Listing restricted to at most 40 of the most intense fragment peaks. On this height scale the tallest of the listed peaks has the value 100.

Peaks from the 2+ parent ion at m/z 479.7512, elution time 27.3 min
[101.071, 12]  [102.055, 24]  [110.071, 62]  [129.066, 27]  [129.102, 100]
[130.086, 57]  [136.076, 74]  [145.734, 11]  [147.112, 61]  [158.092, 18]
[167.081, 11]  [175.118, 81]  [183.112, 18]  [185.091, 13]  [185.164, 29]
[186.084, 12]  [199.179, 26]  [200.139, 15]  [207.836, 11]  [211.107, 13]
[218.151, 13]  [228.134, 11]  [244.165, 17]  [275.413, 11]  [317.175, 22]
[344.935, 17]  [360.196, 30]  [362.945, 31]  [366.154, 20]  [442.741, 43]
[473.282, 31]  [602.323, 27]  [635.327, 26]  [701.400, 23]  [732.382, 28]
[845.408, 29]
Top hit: INEEIANR (0.99)
Molecular formula: C39H67N13O15
Precursor error: -0.1 ppm
Explained intensity: 26%
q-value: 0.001
Precursor neutral mass: 957.488 Da
Peaks accounted for:
102.055	E immonium
158.092	y1-NH3
175.118	y1
200.139	a2
211.107	b2-NH3
228.134	b2
360.196	y3
473.282	y4
602.323	y5
845.408	y7

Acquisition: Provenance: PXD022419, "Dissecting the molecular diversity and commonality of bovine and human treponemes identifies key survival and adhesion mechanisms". The digestion used trypsin. The data come from Q Exactive.